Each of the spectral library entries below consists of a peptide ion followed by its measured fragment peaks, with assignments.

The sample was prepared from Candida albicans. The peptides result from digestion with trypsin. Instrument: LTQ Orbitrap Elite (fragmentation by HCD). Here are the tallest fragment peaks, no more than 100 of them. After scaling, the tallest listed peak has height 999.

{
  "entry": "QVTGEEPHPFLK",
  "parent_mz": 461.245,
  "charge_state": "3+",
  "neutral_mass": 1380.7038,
  "peak_list": [[101.072, 116, "a1"], [102.056, 32, "immonium E"], [110.072, 176, "immonium H"], [112.077, 11], [112.088, 14], [113.072, 14], [120.082, 37, "immonium F"], [128.108, 67], [129.103, 101, "y1-H2O"], [130.087, 86, "y1-NH3"], [131.082, 20], [136.077, 26], [138.092, 12], [141.066, 25], [147.114, 65, "y1"], [155.119, 34], [157.098, 30], [157.135, 32], [159.078, 50], [173.130, 999], [175.108, 24], [175.120, 66], [182.129, 38], [183.114, 92], [185.094, 23], [185.129, 83], [187.072, 32], [187.145, 128], [198.089, 16], [200.140, 30, "a2"], [201.125, 154], [203.104, 21], [207.126, 11], [210.125, 16, "b2-H2O"], [211.146, 11], [213.125, 15], [215.140, 44], [217.135, 15], [235.121, 34], [245.130, 26], [248.163, 13], [253.095, 31], [258.146, 24], [259.141, 23], [260.200, 20, "y2"], [276.168, 19], [288.121, 18], [301.189, 19, "a3"], [313.680, 23], [321.195, 11, "y5^2"], [329.184, 21, "b3"], [333.216, 12], [350.214, 13], [350.715, 29], [358.214, 14], [369.721, 17, "y6^2"], [389.253, 25], [400.250, 17], [429.262, 15], [430.701, 15, "b8-H2O^2"], [497.241, 11, "b5-H2O"], [503.338, 22], [504.321, 65, "y4"], [543.353, 10], [559.359, 41], [560.365, 88], [563.305, 10], [570.338, 10], [604.373, 27], [610.295, 40], [626.277, 16, "b6-H2O"], [626.372, 20], [660.408, 16], [661.411, 38], [666.338, 27], [674.406, 14], [699.424, 19], [700.421, 70], [709.367, 71], [717.431, 228], [718.432, 779], [738.434, 29, "y6"], [781.367, 21], [782.374, 30], [817.495, 15]]
}
Chance of being right: 99%

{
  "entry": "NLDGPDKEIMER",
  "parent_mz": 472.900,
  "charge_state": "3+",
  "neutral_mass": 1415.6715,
  "peak_list": [[101.072, 111], [102.056, 125, "immonium E"], [104.054, 129, "immonium M"], [110.072, 89], [112.088, 55, "immonium R-NH3"], [115.087, 45], [116.072, 67], [120.082, 458], [127.087, 161, "internal GP-CO"], [129.067, 92], [129.103, 617], [130.087, 113], [136.076, 177], [138.092, 75], [141.103, 177], [145.062, 41], [147.114, 210], [155.083, 112, "internal GP"], [155.119, 291], [158.093, 80, "y1-NH3"], [159.093, 41], [166.087, 41], [171.077, 66], [172.116, 49], [173.130, 350], [175.120, 534, "y1"], [176.108, 167], [183.114, 383], [185.092, 65, "internal PD-CO"], [185.166, 98], [187.145, 79], [189.088, 55], [197.130, 55], [199.182, 83], [200.141, 999, "a2"], [201.124, 216], [211.109, 99, "b2-NH3"], [213.088, 159, "internal PD"], [213.160, 62], [215.140, 60], [217.138, 126], [221.130, 142], [224.104, 66], [226.120, 119], [227.177, 55], [228.136, 197, "b2"], [231.115, 126], [240.135, 50, "internal KE-H2O"], [244.130, 61, "internal DK"], [252.100, 95], [255.147, 91], [258.147, 76, "internal KE"], [260.198, 62], [261.092, 45, "internal ME"], [269.125, 55], [270.110, 138, "internal DGP"], [275.173, 47], [287.136, 94, "y2-NH3"], [296.126, 44], [304.163, 190, "y2"], [309.110, 114], [323.172, 48], [341.184, 84, "internal PDK"], [372.226, 122], [395.207, 71], [398.203, 59, "internal GPDK"], [403.220, 77, "y6^2"], [418.178, 71, "y3-NH3"], [435.204, 534, "y3"], [460.731, 42, "y7^2"], [466.244, 94], [500.251, 45, "y8-H2O^2"], [509.259, 215, "y8^2"], [527.248, 58], [528.765, 96, "y9-H2O^2"], [537.770, 505, "y9^2"], [543.332, 86], [548.290, 490, "y4"], [586.278, 114, "y10-H2O^2"], [595.283, 257, "y10^2"], [615.387, 45], [629.309, 130], [630.375, 69], [631.365, 48], [656.818, 125], [659.321, 77, "y5-H2O"], [677.333, 581, "y5"], [679.330, 62], [700.345, 327], [719.388, 45], [731.414, 115], [744.432, 81], [746.419, 74], [801.391, 113], [805.428, 207, "y6"], [818.440, 43], [831.461, 194], [875.459, 52], [920.456, 229, "y7"], [1017.501, 44, "y8"]]
}
Chance of being right: 99%

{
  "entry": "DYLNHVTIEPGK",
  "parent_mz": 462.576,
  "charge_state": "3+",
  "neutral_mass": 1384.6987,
  "peak_list": [[101.072, 53], [102.056, 157, "immonium E"], [104.054, 35], [110.072, 342, "immonium H"], [115.051, 29], [119.050, 46], [120.082, 364], [127.087, 60], [129.103, 360, "y1-H2O"], [130.087, 165, "y1-NH3"], [135.069, 26], [136.076, 999, "immonium Y"], [141.103, 38], [143.119, 54], [146.061, 58], [147.045, 30], [147.114, 290, "y1"], [155.083, 31], [156.077, 43], [169.134, 29], [169.171, 236], [171.114, 49], [173.130, 39], [175.091, 35], [175.120, 74], [183.114, 29], [186.088, 62], [186.124, 40, "y2-H2O"], [187.072, 38], [187.145, 51], [188.072, 45], [191.083, 50], [193.098, 59], [197.130, 28], [197.166, 258], [199.182, 78], [200.141, 36], [201.124, 66], [204.135, 146, "y2"], [206.082, 66], [209.141, 45], [215.140, 51], [217.137, 33], [218.151, 103], [221.093, 57], [224.116, 26], [225.161, 147], [227.176, 26], [233.093, 66], [233.166, 74], [235.084, 80], [235.143, 36], [237.125, 55], [243.110, 46], [243.135, 34], [244.094, 55], [244.166, 52], [248.163, 29], [249.161, 52], [251.104, 669, "a2"], [260.198, 40], [279.099, 53, "b2"], [283.178, 31, "y3-H2O"], [286.142, 27], [295.167, 116], [301.189, 449, "y3"], [310.178, 35], [327.204, 28], [328.126, 26], [334.180, 48], [341.220, 27], [345.215, 181], [351.176, 32], [352.187, 33], [359.031, 36], [365.195, 105, "internal LNH"], [402.248, 36], [410.151, 86], [412.221, 82, "y4-H2O"], [430.238, 26], [430.299, 26], [440.751, 68, "y8^2"], [459.259, 70], [464.193, 29], [497.772, 28, "y9^2"], [500.779, 30], [539.195, 169], [570.291, 30], [572.269, 47], [588.300, 119], [590.279, 55], [644.367, 77, "y6"], [650.354, 40], [658.267, 32], [665.368, 55], [686.263, 88], [701.387, 250], [743.438, 49, "y7"], [812.441, 37], [826.477, 49]]
}
Chance of being right: 99%